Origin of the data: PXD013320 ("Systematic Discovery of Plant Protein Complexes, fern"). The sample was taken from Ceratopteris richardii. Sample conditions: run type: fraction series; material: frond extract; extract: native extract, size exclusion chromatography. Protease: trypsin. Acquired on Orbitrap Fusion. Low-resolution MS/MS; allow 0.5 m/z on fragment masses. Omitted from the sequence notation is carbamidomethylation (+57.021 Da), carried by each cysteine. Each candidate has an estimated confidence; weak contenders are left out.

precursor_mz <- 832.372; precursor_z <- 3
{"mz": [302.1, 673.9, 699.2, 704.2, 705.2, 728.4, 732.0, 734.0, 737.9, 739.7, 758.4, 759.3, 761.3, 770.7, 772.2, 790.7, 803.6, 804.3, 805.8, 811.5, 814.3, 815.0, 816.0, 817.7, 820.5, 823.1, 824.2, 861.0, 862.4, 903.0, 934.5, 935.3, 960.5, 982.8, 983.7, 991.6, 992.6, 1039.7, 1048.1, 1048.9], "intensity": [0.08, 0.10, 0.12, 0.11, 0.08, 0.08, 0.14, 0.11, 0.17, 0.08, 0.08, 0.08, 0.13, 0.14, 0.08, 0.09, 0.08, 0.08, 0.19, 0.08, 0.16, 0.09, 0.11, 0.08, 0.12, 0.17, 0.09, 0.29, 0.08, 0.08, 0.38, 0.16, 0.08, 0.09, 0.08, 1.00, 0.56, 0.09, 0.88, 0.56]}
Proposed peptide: GEDVLNM[+15.9949]DMNDFDHIMSINLR (tentative) or GEDVLNMDM[+15.9949]NDFDHIMSINLR (speculative) or GEDVLNMDMNDFDHIM[+15.9949]SINLR (speculative)
Source protein: Uncharacterized protein (KP509_17G054700, A0A8T2SXY6) | Location: 101-121 | Protein's organism: Ceratopteris richardii | Measured neutral mass: 2494.094 Da
Identified fragments for the leading candidate: 737.9 = y12²⁺, 803.6 = y13²⁺, 861.0 = y14²⁺, 934.5 = y15²⁺, 991.6 = y16²⁺, 1048.1 = y17²⁺, 770.7 = y19³⁺, 302.1 = b3, 758.4 = b7-NH3, 862.4 = a8, 699.2 = b12²⁺ or y17³⁺